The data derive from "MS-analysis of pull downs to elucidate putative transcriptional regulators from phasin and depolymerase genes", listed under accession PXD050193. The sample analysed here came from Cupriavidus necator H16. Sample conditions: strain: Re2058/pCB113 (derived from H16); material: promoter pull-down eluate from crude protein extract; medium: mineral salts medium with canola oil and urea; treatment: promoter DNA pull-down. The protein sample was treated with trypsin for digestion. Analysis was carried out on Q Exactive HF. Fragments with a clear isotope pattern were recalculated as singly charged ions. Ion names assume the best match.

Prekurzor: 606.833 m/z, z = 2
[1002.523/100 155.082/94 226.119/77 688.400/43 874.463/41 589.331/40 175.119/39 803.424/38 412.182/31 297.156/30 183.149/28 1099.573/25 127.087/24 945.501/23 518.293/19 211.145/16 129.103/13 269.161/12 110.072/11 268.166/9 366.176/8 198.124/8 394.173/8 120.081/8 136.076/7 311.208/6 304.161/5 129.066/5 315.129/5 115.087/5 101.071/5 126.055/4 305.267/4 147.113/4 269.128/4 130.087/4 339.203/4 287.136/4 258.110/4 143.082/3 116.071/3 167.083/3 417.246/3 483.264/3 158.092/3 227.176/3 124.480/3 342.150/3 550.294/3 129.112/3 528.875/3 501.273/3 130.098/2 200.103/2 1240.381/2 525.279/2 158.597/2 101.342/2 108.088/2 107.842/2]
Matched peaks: 175.119: y1, 304.161: y2, 417.246: y3, 518.293: y4, 589.331: y5, 688.400: y6, 803.424: y7, 874.463: y8, 945.501: y9, 1002.523: y10, 1099.573: y11, 550.294: y11++, 211.145: b2, 268.166: b3, 339.203: b4, 158.092: y1-NH3, 287.136: y2-NH3, 183.149: a2, 311.208: a4, 101.071: int GA-CO, 115.087: int AA-CO, 127.087: int PG-CO, 129.066: int GA, 143.082: int AA, 155.082: int PG, 200.103: int GAA, 226.119: int PGA, 258.110: int AAD, 297.156: int PGAA, 315.129: int GAAD, 412.182: int PGAAD, 129.112: R immonium
Best hit: IPGAADVATLER, 99%
Molecular formula: C52H89N15O18
Calculated mass: 1211.6510 Da
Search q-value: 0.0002
From protein: Thiol:disulfide interchange protein (H16_A3331, Q0K6H1)
Residues the ladder does not order: none